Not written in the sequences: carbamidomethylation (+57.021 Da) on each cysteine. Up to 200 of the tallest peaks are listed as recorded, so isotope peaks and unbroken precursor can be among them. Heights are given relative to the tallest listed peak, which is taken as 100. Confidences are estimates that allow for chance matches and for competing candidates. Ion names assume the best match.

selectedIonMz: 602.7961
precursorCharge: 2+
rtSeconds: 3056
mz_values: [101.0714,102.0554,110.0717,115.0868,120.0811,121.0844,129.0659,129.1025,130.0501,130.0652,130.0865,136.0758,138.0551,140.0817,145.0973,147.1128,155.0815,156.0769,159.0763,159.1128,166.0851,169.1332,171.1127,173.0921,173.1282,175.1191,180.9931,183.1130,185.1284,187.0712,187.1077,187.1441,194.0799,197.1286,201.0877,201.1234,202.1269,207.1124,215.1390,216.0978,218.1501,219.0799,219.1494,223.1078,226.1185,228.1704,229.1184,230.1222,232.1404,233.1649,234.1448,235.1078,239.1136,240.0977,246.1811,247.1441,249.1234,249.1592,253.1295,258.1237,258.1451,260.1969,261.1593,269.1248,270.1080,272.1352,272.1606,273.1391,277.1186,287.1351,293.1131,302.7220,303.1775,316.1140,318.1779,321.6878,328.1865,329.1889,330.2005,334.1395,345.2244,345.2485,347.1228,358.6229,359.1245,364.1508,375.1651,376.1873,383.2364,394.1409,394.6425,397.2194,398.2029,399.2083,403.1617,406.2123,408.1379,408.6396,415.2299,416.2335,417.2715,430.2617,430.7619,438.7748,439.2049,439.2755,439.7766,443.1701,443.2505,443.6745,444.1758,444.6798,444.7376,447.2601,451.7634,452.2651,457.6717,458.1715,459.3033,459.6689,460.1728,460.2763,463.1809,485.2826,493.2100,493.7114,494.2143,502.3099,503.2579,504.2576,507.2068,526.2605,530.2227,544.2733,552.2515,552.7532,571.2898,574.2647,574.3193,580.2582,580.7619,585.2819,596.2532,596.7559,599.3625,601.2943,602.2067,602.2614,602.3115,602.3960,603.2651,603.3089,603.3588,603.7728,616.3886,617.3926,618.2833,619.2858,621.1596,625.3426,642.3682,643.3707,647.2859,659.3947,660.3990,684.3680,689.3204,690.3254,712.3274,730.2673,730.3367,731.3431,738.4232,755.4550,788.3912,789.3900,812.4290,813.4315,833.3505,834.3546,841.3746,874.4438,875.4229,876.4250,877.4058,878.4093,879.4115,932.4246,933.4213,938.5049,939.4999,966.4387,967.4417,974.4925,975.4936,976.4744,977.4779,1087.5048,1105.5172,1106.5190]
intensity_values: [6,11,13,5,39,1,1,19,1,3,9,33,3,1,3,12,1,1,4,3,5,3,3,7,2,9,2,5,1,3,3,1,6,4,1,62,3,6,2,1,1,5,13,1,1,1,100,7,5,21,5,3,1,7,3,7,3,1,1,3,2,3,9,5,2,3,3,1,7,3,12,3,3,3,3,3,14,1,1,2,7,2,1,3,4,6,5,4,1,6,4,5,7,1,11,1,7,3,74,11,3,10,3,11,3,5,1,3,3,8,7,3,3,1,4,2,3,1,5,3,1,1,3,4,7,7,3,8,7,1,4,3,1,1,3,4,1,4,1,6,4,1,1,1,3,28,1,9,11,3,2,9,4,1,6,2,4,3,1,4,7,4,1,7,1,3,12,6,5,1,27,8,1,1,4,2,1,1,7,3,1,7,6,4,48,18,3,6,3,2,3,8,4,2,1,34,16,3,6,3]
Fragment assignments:
* 147.1128 = y1 +K
* 261.1593 = y2 +N
* 318.1779 = y3 +G
* 415.2299 = y4 +P
* 544.2733 = y5 +E
* 730.3367 = y7 +EG
* 877.4058 = y8 +F
* 439.2049 = y8^2
* 976.4744 = y9 +V
* 1105.5172 = y10 +E
* 229.1184 = b2 +VE
* 328.1865 = b3 +V
* 129.1025 = y1-H2O
* 130.0865 = y1-NH3
* 397.2194 = y4-H2O
* 398.2029 = y4-NH3
* 526.2605 = y5-H2O
* 712.3274 = y7-H2O
* 1087.5048 = y10-H2O
* 201.1234 = a2
* 155.0815 = int PG
* 159.0763 = int EG-CO
* 187.0712 = int EG
* 219.1494 = int VF-CO
* 247.1441 = int VF
* 249.1234 = int FE-CO
* 269.1248 = int PGN
* 277.1186 = int FE
* 316.1140 = int EGE
* 334.1395 = int FEG
* 376.1873 = int EVF
* 463.1809 = int FEGE
* 102.0554 = Imm-E
* 120.0811 = Imm-F
* 121.0844 = Imm-F 13C
* 202.1269 = a2 13C
* 230.1222 = b2 13C
* 329.1889 = b3 13C
* 399.2083 = y4-NH3 13C
* 416.2335 = y4 13C
* 731.3431 = y7 13C
* 878.4093 = y8 13C
* 879.4115 = y8 13C2
* 977.4779 = y9 13C
* 1106.5190 = y10 13C
Suggested sequence: VEVFEGEPGNK - 0.99
Modified residues: none
Protein: Peroxiredoxin-5, mitochondrial (PRDX5, P30044)
Residues: 65-75
Observed mass: 1203.578 Da
Residues whose order the peaks leave open: E5-G6

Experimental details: The origin of the sample is Homo sapiens. Sample conditions: material: saliva; clinical group: healthy; fraction: 8. Frag. method: HCD.